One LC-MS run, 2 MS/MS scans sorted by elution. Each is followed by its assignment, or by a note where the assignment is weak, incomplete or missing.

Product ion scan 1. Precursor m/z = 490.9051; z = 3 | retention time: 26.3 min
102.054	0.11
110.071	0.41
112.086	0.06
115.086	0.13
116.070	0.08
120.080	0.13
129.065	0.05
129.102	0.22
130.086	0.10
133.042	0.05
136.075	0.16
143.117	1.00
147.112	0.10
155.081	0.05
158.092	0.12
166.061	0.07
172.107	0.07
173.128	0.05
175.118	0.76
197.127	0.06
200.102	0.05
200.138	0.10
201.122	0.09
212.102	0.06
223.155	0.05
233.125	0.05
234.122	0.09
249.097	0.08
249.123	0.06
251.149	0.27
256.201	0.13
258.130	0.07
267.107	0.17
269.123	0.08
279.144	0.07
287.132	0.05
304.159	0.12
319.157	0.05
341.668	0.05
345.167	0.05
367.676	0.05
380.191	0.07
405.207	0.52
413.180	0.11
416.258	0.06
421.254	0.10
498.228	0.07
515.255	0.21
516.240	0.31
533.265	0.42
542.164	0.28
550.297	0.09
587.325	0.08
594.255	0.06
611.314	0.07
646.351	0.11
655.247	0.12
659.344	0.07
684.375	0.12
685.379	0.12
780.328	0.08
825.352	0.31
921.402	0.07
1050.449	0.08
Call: (cam)-ILHEC(cam)DLQTER
Reliability: medium
Ions assigned:
102.054	0.11 immonium E
110.071	0.41 immonium H
112.086	0.06 immonium R-NH3
115.086	0.13 unknown
116.070	0.08 unknown
120.080	0.13 unknown
129.065	0.05 unknown
129.102	0.22 unknown
130.086	0.10 unknown
133.042	0.05 immonium C(cam)
136.075	0.16 unknown
143.117	1.00 a(1)
147.112	0.10 unknown
155.081	0.05 unknown
158.092	0.12 y(1)-NH3
166.061	0.07 unknown
172.107	0.07 unknown
173.128	0.05 unknown
175.118	0.76 y(1)
197.127	0.06 unknown
200.102	0.05 unknown
200.138	0.10 unknown
201.122	0.09 unknown
212.102	0.06 unknown
223.155	0.05 internal-LH-CO
233.125	0.05 unknown
234.122	0.09 unknown
249.097	0.08 internal-HE-H2O
249.123	0.06 unknown
251.149	0.27 internal-LH
256.201	0.13 a(2)
258.130	0.07 y(4)-H2O(2+)
267.107	0.17 internal-HE
269.123	0.08 unknown
279.144	0.07 unknown
287.132	0.05 y(2)-NH3
304.159	0.12 y(2)
319.157	0.05 unknown
341.668	0.05 unknown
345.167	0.05 unknown
367.676	0.05 unknown
380.191	0.07 internal-LHE
405.207	0.52 y(3)
413.180	0.11 b(6)(2+)
416.258	0.06 unknown
421.254	0.10 b(3)
498.228	0.07 unknown
515.255	0.21 y(4)-H2O
516.240	0.31 y(4)-NH3
533.265	0.42 y(4)
542.164	0.28 internal-HEC(cam)D
550.297	0.09 b(4)
587.325	0.08 unknown
594.255	0.06 y(9)(2+)
611.314	0.07 unknown
646.351	0.11 y(5)
655.247	0.12 unknown
659.344	0.07 unknown
684.375	0.12 unknown
685.379	0.12 unknown
780.328	0.08 unknown
825.352	0.31 b(6)
921.402	0.07 y(7)
1050.449	0.08 y(8)

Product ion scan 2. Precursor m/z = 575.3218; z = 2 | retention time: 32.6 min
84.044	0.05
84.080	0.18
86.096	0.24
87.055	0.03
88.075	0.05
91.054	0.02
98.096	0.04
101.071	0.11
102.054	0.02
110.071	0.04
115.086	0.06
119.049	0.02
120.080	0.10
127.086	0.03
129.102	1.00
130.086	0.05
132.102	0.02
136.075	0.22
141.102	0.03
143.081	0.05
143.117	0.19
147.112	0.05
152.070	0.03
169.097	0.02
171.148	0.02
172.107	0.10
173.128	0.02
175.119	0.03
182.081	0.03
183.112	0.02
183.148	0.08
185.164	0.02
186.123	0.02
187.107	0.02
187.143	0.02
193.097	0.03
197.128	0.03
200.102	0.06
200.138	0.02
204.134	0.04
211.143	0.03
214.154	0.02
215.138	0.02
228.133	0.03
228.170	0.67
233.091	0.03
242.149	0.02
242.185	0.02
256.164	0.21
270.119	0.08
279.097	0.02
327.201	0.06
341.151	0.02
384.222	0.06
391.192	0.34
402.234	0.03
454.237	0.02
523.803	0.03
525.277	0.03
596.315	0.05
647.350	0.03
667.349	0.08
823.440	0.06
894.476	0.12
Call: (cam)-IGVNLTPHNK
Reliability: low
Ions assigned:
84.044	0.05 unknown
84.080	0.18 immonium K-NH3
86.096	0.24 immonium L/I
87.055	0.03 immonium N
88.075	0.05 unknown
91.054	0.02 unknown
98.096	0.04 unknown
101.071	0.11 unknown
102.054	0.02 unknown
110.071	0.04 immonium H
115.086	0.06 unknown
119.049	0.02 unknown
120.080	0.10 unknown
127.086	0.03 unknown
129.102	1.00 y(1)-H2O
130.086	0.05 y(1)-NH3
132.102	0.02 unknown
136.075	0.22 unknown
141.102	0.03 unknown
143.081	0.05 unknown
143.117	0.19 a(1)
147.112	0.05 y(1)
152.070	0.03 unknown
169.097	0.02 unknown
171.148	0.02 unknown
172.107	0.10 unknown
173.128	0.02 unknown
175.119	0.03 unknown
182.081	0.03 unknown
183.112	0.02 unknown
183.148	0.08 unknown
185.164	0.02 unknown
186.123	0.02 unknown
187.107	0.02 unknown
187.143	0.02 unknown
193.097	0.03 unknown
197.128	0.03 unknown
200.102	0.06 unknown
200.138	0.02 a(2)
204.134	0.04 unknown
211.143	0.03 unknown
214.154	0.02 unknown
215.138	0.02 unknown
228.133	0.03 b(2)
228.170	0.67 unknown
233.091	0.03 unknown
242.149	0.02 unknown
242.185	0.02 unknown
256.164	0.21 unknown
270.119	0.08 unknown
279.097	0.02 unknown
327.201	0.06 b(3)
341.151	0.02 unknown
384.222	0.06 unknown
391.192	0.34 unknown
402.234	0.03 unknown
454.237	0.02 unknown
523.803	0.03 unknown
525.277	0.03 unknown
596.315	0.05 y(5)
647.350	0.03 unknown
667.349	0.08 unknown
823.440	0.06 y(7)
894.476	0.12 unknown

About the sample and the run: Digestion of the proteins employed trypsin. Fragmentation = HCD.